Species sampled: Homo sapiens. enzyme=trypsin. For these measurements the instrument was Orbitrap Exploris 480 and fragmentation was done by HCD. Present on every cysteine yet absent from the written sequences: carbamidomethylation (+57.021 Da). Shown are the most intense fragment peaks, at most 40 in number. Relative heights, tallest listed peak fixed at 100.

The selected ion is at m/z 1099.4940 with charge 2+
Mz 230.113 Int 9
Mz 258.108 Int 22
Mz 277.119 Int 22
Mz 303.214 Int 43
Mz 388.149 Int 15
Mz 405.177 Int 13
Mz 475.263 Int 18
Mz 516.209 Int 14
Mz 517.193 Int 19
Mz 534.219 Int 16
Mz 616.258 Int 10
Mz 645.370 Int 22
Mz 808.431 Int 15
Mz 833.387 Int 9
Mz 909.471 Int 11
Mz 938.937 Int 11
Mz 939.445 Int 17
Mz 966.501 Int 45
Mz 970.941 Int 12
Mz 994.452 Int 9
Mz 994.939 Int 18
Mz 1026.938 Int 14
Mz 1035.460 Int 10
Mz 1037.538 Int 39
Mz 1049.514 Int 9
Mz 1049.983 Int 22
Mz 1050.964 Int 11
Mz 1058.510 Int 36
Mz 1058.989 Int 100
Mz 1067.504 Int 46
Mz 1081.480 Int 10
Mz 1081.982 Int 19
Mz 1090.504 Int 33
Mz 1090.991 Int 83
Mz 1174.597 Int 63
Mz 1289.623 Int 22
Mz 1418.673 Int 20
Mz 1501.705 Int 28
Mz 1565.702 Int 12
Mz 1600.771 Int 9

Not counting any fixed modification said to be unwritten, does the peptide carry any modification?
Yes. What should be reported: oxidation on M6.

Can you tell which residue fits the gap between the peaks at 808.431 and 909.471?
Difference 101.040, in line with threonine (T) (residue mass 101.048).

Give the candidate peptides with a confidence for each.
  QEFEVM(+15.99)EDHAGTYGLGDRK 0.99

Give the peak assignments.
230.113 → a2
258.108 → b2
277.119 → internal-EF
303.214 → y2
388.149 → b3-NH3
405.177 → b3
475.263 → y4
516.209 → b4-H2O
517.193 → b4-NH3
534.219 → b4
616.258 → b5-NH3
645.370 → y6
808.431 → y7
909.471 → y8
966.501 → y9
970.941 → y17²⁺
1035.460 → y18²⁺
1037.538 → y10
1090.991 → prec-NH3²⁺
1174.597 → y11
1289.623 → y12
1418.673 → y13
1501.705 → y14-CH4SO
1565.702 → y14
1600.771 → y15-CH4SO

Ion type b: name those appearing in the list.
b2, b3 and b4.

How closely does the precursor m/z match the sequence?
The expected m/z is 1099.4946, making the error -0.5 ppm.

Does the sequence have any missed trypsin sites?
1, located after R18.